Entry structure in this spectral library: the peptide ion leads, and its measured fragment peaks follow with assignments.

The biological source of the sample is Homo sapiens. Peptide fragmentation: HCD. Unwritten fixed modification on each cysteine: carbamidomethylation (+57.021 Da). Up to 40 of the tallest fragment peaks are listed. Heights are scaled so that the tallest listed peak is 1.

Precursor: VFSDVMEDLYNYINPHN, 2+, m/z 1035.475
```
110.0726  0.195 (H immonium)
120.0821  0.502 (F immonium)
136.0770  0.121 (Y immonium)
219.1512  0.680 (a(2))
235.1222  0.497 (int PH)
247.1464  0.520 (b(2))
253.0950  0.120 (y(2)-17)
270.1221  0.518 (y(2))
271.1055  0.989
302.1374  0.367 (int SDV)
332.1279  0.133 (int FSD-18)
334.1792  0.111 (b(3))
349.1649  0.138 (y(3)-18)
350.1387  0.389 (int FSD)
367.1757  0.515 (y(3))
368.1590  1.000
376.1205  0.152 (int MED)
401.2068  0.193
421.2115  0.234 (a(4))
431.1956  0.194 (b(4)-18)
449.2067  0.712 (b(4))
464.1929  0.145 (y(4)-17)
481.2220  0.134 (y(4))
482.2043  0.339
503.2603  0.118
520.2817  0.312 (a(5))
530.2634  0.114 (b(5)-18)
548.2774  0.245 (b(5))
580.2488  0.169
595.2903  0.216
757.3683  0.108 (y(6))
758.3569  0.255
788.4456  0.151
871.4125  0.139 (y(7))
872.4001  0.327
923.3876  0.113 (b(8))
1148.5516  0.151
1263.5819  0.207
1392.6251  0.212
1523.6648  0.265
```
Assignment confidence: near certain